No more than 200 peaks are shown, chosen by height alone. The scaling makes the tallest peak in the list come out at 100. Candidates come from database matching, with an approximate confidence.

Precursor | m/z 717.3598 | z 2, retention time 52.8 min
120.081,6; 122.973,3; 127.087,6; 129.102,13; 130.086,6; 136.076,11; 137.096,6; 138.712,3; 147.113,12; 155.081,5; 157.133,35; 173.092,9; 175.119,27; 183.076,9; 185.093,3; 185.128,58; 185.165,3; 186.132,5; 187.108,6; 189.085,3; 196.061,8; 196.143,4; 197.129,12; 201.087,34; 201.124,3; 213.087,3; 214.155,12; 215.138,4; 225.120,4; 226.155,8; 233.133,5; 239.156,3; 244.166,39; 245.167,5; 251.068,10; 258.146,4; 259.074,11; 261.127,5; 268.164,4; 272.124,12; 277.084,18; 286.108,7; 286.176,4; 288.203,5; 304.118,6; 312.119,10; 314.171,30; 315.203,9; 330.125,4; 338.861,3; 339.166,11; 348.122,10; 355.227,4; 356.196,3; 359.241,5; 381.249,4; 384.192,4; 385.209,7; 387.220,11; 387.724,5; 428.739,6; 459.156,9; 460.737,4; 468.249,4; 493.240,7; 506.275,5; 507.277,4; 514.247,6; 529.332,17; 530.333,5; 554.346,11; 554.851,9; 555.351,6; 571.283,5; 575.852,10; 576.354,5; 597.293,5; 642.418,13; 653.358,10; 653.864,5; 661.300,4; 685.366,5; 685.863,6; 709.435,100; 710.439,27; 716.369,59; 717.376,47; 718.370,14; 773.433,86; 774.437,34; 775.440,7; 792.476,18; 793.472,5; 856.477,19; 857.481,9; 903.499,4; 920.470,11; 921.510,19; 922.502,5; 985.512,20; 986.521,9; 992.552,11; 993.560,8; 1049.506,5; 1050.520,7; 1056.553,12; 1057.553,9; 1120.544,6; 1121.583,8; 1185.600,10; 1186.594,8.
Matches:
1) LAEAEM(ox)PGLM(ox)ALR: 0.99
Modified residues: oxidation on M6 and oxidation on M10
Theoretical neutral mass: 1432.7054 Da
Matched intensity: 45%
Backbone bonds with an ion: 9 of 12
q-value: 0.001
Residues whose order the peaks leave open: L1-A2, P7-L9
Ions assigned: 157.133 a2, 175.119 y1, 185.128 b2, 186.132 b2 isotope, 268.164 PGL internal, 272.124 AEA internal, 286.176 a3, 288.203 y2, 314.171 b3, 348.122 AEM(ox) internal, 359.241 y3, 385.209 b4, 387.220 y7^2, 387.724 y7^2 isotope, 428.739 y8-CH4SO^2, 460.737 y8^2, 506.275 y4, 507.277 y4 isotope, 514.247 b5, 709.435 y7-CH4SO, 710.439 y7-CH4SO isotope, 773.433 y7, 774.437 y7 isotope, 775.440 y7 2nd isotope, 920.470 y8, 985.512 y9-CH4SO, 986.521 y9-CH4SO isotope, 1049.506 y9, 1056.553 y10-CH4SO, 1057.553 y10-CH4SO isotope, 1120.544 y10, 1185.600 y11-CH4SO, 1186.594 y11-CH4SO isotope

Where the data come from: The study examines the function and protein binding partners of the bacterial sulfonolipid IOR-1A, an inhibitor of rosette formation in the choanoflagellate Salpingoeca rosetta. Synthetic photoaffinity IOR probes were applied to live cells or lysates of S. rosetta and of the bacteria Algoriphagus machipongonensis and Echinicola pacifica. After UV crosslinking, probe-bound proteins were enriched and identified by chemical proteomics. Digest: trypsin.